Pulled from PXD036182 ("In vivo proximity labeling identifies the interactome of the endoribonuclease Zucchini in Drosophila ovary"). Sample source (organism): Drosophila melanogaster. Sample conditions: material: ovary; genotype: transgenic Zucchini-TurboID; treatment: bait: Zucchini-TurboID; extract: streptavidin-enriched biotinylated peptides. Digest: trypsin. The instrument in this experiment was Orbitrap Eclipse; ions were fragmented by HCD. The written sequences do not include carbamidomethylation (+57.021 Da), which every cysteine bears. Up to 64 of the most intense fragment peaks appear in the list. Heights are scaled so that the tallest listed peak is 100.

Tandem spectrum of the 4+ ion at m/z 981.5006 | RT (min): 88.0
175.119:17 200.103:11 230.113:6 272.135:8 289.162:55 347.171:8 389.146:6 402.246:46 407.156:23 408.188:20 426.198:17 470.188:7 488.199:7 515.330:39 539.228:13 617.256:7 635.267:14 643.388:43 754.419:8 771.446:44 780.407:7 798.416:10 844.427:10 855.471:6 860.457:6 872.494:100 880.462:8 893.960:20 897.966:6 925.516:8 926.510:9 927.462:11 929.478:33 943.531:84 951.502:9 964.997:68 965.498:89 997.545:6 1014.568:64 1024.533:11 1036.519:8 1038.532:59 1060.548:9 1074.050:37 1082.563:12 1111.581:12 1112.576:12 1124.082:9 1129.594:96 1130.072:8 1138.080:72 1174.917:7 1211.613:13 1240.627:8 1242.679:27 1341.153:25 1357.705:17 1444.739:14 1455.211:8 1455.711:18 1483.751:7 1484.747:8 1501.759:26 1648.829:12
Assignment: (pyro)-QVAGSMKLELAQYREVAAFAQFGSDLDAATQQLLNR
Estimated probability: 99%
Other contenders: nothing close
Molecular formula: C172H272N48O55S | Intensity explained: 90% | Backbone bonds with an ion: 25 of 35 | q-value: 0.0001 | Protein match: ATP synthase subunit alpha, mitochondrial (blw, P35381) | Position in protein: 427-462 | Precursor neutral mass: 3921.973 Da | Residues whose order the peaks leave open: Q1-S5, M6-L8, L10-A11, Q12-E15
Fragment annotation: 175.119 (y1) | 289.162 (y2) | 402.246 (y3) | 515.330 (y4) | 643.388 (y5) | 771.446 (y6) | 872.494 (y7) | 943.531 (y8) | 1014.568 (y9) | 1129.594 (y10) | 1242.679 (y11) | 1357.705 (y12) | 1444.739 (y13) | 1501.759 (y14) | 1648.829 (y15) | 426.198 (b5) | 798.416 (b8) | 927.462 (b9) | 1111.581 (b11) | 844.427 (b15^2) | 893.960 (b16^2) | 929.478 (b17^2) | 964.997 (b18^2) | 1038.532 (b19^2) | 1074.050 (b20^2) | 1138.080 (b21^2) | 1211.613 (b22^2) | 1341.153 (b25^2) | 1455.211 (b27^2) | 272.135 (y2-NH3) | 754.419 (y6-NH3) | 855.471 (y7-NH3) | 925.516 (y8-H2O) | 926.510 (y8-NH3) | 997.545 (y9-NH3) | 1112.576 (y10-NH3) | 1483.751 (y14-H2O) | 408.188 (b5-H2O) | 539.228 (b6-H2O) | 780.407 (b8-H2O) | 200.103 (int. AQ) | 230.113 (int. TQ) | 347.171 (int. SMK) | 407.156 (int. FGSD) | 965.498 (b18^2 isotope) | 1455.711 (b27^2 isotope) | 1484.747 (y14-H2O isotope)